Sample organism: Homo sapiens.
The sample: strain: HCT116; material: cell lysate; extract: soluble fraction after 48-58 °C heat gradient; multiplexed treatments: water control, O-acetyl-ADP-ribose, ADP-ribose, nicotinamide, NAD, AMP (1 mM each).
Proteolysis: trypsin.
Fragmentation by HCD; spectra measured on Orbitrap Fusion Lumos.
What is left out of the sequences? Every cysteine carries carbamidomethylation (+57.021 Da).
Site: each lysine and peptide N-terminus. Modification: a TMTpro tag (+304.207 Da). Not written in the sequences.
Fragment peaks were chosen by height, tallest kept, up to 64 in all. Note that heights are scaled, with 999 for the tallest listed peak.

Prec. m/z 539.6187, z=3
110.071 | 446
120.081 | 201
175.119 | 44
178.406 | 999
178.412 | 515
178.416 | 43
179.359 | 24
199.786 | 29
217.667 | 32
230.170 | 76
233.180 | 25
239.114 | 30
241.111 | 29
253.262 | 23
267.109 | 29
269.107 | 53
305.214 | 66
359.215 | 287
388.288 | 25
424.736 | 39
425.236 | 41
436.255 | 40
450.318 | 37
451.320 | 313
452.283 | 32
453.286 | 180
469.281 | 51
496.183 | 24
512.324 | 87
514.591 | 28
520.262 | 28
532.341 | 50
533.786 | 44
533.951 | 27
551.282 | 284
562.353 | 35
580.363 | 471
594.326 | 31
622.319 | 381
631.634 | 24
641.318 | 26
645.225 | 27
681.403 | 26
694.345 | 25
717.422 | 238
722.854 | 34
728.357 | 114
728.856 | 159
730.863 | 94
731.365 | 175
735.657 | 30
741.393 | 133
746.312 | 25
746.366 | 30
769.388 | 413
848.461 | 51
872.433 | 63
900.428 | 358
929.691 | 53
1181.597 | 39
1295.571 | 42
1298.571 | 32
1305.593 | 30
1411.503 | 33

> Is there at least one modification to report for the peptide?
No modifications to list.

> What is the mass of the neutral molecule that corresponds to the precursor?
Taking the proton mass 1.00728 off the m/z and then multiplying by 3 gives 1615.834 Da.

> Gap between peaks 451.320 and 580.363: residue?
Here the gap is 129.043, a match for glutamate (E) with its residue mass of 129.043.

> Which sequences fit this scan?
1. MDAFMHEK: 99%

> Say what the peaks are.
580.363 is y2, 110.071 is H immonium, 769.388 is b4, 622.319 is b3, 900.428 is b5, 451.320 is y1, 359.215 is y3²⁺, 551.282 is b2, 717.422 is y3, 120.081 is F immonium, 741.393 is a4, 305.214 is whole tag, 872.433 is a5, 269.107 is int. MH, 848.461 is y4, 533.786 is y6²⁺, 425.236 is y4²⁺+i, 436.255 is b1, 424.736 is y4²⁺, 1181.597 is y7, 562.353 is y2-H2O, 594.326 is a3, 239.114 is int. HE-CO, 267.109 is int. HE, 241.111 is int. MH-CO

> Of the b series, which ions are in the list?
b1, b2, b3, b4 and b5.